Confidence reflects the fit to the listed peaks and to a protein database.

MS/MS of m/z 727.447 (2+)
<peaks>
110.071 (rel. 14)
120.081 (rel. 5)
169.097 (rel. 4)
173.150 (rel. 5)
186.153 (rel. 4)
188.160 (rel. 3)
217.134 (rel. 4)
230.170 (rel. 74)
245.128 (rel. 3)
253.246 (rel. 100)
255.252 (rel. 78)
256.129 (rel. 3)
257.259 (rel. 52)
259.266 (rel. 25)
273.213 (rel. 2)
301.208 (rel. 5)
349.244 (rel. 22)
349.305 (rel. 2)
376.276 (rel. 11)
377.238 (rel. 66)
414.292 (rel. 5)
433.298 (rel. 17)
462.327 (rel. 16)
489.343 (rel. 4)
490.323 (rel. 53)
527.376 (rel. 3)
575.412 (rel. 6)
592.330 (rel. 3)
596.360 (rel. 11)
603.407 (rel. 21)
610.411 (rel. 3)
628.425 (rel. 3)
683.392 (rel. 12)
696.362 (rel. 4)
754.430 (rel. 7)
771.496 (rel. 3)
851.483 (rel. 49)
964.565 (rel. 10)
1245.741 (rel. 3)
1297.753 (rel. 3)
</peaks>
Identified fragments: [(376.276, "y(1) +K[TMT6plex]"), (433.298, "y(2) +G"), (596.360, "y(3) +Y"), (683.392, "y(4) +S"), (754.430, "y(5) +A"), (851.483, "y(6) +P"), (964.565, "y(7) +L"), (377.238, "b(1) +[TMT6plex]-F"), (490.323, "b(2) +I"), (603.407, "b(3) +L"), (771.496, "b(5) +PA"), (349.244, "a(1)"), (462.327, "a(2)"), (575.412, "a(3)"), (169.097, "internal-PA"), (256.129, "internal-PAS"), (120.081, "imm. F"), (230.170, "tag ion")]
Peptide candidates:
#1 [TMT6plex]-FILPASYGK[TMT6plex] 0.99
PTMs: a TMT 6/10/11-plex tag on the N-terminus and a TMT 6/10/11-plex tag on K9 | Chemical formula: C65[13C]8H114N12[15N]2O16 | Theoretical neutral mass: 1452.8746 Da | Explained intensity: 54% | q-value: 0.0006 | Protein: SOUL heme-binding family protein (KIW84_076631, A0A9D4VYD1) | Protein's organism: Pisum sativum | Measured neutral mass: 1452.879 Da | Cleavage: one end was not made by the enzyme | Order not shown by the fragments: none

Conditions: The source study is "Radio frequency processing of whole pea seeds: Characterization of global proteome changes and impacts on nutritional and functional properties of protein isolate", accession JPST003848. The specimen is from Lathyrus oleraceus subsp. oleraceus. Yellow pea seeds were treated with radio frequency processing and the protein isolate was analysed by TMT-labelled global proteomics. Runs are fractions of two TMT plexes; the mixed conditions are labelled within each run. The sample: material: seed protein isolate. Proteins were subjected to digestion with trypsin. Data acquired on Q Exactive.